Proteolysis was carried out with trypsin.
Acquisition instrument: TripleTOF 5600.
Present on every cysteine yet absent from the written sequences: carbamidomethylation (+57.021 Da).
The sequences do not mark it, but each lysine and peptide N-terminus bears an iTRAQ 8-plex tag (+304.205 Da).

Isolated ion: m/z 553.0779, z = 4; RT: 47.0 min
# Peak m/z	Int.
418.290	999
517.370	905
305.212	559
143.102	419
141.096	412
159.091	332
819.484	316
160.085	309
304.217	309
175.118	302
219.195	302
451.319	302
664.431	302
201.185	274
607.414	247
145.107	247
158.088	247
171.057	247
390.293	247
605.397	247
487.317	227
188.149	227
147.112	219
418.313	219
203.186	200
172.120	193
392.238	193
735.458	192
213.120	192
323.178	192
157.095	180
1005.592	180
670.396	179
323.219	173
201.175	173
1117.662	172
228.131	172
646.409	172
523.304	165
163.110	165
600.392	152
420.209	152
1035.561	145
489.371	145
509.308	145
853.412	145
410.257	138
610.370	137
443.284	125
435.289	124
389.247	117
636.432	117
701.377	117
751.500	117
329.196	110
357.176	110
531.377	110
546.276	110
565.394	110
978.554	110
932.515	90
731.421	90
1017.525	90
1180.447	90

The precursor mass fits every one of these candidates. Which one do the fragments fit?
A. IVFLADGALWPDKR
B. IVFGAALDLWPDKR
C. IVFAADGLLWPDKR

Candidate C, IVFAADGLLWPDKR. Totals of matched b and y ions: 9 for A, 9 for B and 11 for C.

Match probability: 99%
Peak annotations:
b1	418.29
b2	517.37
whole tag	305.21
imm(W)	159.09
y4	819.48
y2(2+)	304.22
y1	175.12
b3	664.43
y2	607.41
b4	735.46
y5	1005.59
a2	489.37
y4(2+)	410.26
a3	636.43
ADGL internal	357.18
b7	978.55